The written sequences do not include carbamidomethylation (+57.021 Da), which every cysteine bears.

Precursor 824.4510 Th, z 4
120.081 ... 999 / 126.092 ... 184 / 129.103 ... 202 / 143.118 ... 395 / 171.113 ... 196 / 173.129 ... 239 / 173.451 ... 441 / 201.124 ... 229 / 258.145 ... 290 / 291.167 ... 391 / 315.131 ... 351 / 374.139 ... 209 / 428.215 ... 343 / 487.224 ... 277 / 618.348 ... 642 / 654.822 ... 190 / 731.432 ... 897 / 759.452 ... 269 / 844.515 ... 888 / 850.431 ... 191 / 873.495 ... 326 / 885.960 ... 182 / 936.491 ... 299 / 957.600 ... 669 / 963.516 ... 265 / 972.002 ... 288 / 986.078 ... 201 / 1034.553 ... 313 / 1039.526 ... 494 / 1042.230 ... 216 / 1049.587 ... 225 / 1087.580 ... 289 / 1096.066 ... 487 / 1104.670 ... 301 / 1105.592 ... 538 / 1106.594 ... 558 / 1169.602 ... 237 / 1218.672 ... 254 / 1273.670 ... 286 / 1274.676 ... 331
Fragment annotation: [(291.167, "y3 +SGK"), (618.348, "y6 +DLV"), (731.432, "y7 +L"), (844.515, "y8 +L"), (957.600, "y9 +L"), (1104.670, "y10 +F"), (986.078, "y18++"), (1042.230, "y29+++"), (171.113, "b2 +AV"), (1039.526, "b20++"), (1096.066, "b21++ +L"), (1169.602, "b22++ +F"), (129.103, "y1-H2O"), (1273.670, "b24-H2O++"), (143.118, "a2"), (173.129, "int VT-CO"), (201.124, "int VT"), (258.145, "int KE"), (120.081, "imm. F")]
Peptide: AVTDEGPKEPNSVVSKPVENLFLLLDLVSGK - 90%
Modified residues: none; Elemental formula: C148H244N36O48; Theoretical neutral mass: 3293.7759 Da; Matched intensity: 57%; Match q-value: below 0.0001; Measured neutral mass: 3293.775 Da; Residues whose order the peaks leave open: A1-V2, T3-V13, V14-N20, D26-V28, S29-K31

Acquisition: Conditions of this sample: organism: mouse cecal microbiota; treatment: 100% U-13C glucose labelling; medium: deoxygenated M9 medium with 0.3 g/L sodium thioglycolate; setting: anaerobic incubation. Protease for the digest: trypsin. Mass spectrometer Orbitrap Fusion Lumos, fragmentation HCD.